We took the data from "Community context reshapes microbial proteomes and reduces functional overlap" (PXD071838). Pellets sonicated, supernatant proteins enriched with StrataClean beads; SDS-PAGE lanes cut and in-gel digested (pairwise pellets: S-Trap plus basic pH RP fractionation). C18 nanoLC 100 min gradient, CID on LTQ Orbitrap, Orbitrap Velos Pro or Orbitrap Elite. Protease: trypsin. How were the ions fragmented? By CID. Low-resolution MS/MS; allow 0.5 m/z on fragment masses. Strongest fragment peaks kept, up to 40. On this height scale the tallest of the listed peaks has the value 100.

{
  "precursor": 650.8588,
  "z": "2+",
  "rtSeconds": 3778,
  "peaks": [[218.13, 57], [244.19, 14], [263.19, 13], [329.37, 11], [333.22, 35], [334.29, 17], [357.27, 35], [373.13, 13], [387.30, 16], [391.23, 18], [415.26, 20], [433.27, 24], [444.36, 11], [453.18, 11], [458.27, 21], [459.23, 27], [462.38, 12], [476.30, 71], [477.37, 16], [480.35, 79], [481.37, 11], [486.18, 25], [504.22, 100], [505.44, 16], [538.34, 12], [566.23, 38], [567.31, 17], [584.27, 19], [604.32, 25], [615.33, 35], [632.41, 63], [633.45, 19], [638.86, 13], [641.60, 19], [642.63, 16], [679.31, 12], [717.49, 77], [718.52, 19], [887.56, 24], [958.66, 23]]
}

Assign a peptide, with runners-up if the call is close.
ENVAGIITEIGGK
Estimated probability: 0.99

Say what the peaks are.
b2 or y3-NH3	244.19
y4-NH3	357.27
y9²⁺	444.36
b5-H2O	453.18
b6	584.27
y6	604.32
y7	717.49
y7 13C	718.52
y9	887.56
y10	958.66

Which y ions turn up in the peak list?
y6, y7, y9 and y10.